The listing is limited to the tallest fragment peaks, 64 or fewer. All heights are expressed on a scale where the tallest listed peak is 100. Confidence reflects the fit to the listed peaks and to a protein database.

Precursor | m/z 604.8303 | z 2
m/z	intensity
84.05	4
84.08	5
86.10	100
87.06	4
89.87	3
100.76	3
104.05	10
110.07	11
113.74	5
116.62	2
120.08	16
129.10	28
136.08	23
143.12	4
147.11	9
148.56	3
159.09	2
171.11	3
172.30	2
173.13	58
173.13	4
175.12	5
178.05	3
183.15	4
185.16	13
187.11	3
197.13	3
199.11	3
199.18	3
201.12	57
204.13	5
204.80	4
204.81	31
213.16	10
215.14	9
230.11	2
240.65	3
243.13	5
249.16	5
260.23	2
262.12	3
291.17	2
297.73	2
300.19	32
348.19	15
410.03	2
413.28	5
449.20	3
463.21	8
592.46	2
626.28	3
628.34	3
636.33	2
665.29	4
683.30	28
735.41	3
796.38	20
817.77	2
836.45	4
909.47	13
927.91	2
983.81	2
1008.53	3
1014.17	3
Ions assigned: y1 +K (147.11), y2 +G (204.13), y3 +S (291.17), y4 +G (348.19), y5 +D (463.21), y6 +Y (626.28), y7 +G (683.30), y8 +L (796.38), y9 +L (909.47), y10 +V (1008.53), b2 +SI (201.12), b3 +V (300.19), b4 +L (413.28), y1-H2O (129.10), y2-NH3 (187.11), y7-H2O (665.29), a2 (173.13), internal-LG-CO (143.12), internal-LG (171.11), internal-IV-CO (185.16), internal-IV (213.16), internal-LGYD (449.20), imm. K-NH3 (84.08), imm. L/I (86.10), imm. Y (136.08)
Top candidate: SIVLLGYDGSGK
Assignment confidence: 0.99
Formula: C54H89N13O18; Precursor error: +1.0 ppm; Share of listed intensity explained: 71%; Backbone bonds with an ion: 10 of 11

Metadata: Peptides were generated by digestion with trypsin. The data come from Q Exactive.